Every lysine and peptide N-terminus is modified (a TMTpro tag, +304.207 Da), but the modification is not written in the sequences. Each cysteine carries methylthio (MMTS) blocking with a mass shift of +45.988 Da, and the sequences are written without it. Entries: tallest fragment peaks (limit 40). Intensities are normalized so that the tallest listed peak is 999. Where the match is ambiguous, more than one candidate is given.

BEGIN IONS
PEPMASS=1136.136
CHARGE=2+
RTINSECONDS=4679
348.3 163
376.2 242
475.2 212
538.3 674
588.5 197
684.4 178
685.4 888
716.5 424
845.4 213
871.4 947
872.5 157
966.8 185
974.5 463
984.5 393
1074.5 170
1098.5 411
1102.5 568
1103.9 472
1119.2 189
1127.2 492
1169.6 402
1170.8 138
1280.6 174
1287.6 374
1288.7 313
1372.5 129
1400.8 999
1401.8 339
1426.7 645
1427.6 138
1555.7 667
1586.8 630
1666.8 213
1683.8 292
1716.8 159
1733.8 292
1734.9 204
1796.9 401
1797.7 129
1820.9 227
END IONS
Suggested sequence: AVLQEEQANLWFSK (0.99)
PTMs: only the fixed ones
Elemental formula: C92[13C]14H165N21[15N]4O29
Calculated monoisotopic mass: 2270.2556 Da
Organism: Homo sapiens
Precursor neutral mass: 2270.257 Da
Order not fixed by the main ion series: none
Fragment annotation: y2 at 538.3, y3 at 685.4, y4 at 871.4, y5 at 984.5, y6 at 1098.5, y7 at 1169.6, y9 at 1426.7, y10 at 1555.7, y11 at 1683.8, y12 at 1796.9, b1 at 376.2, b2 at 475.2, b3 at 588.5, b4 at 716.5, b5 at 845.4, b6 at 974.5, b7 at 1102.5, b9 at 1287.6, b10 at 1400.8, b11 at 1586.8, b12 at 1733.8, b13 at 1820.9, y8-NH3 at 1280.6, y11-NH3 at 1666.8, b12-NH3 at 1716.8, a1 at 348.3, a7 at 1074.5, parent-H2O^2 at 1127.2, y4+i at 872.5, y7+i at 1170.8, b9+i at 1288.7, b10+i at 1401.8, y9+i at 1427.6, b12+i at 1734.9

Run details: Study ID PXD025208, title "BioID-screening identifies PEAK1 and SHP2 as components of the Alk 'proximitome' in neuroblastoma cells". The sample comes from Homo sapiens. The sample: strain: neuroblastoma cell line expressing inducible ALK-BirA*; material: cells; extract: streptavidin pull-down of biotinylated proteins. Proteins were subjected to digestion with trypsin. The measurements used Orbitrap Fusion Lumos as the mass spectrometer and CID for fragmentation. The fragment scans are low resolution (about ±0.5 m/z).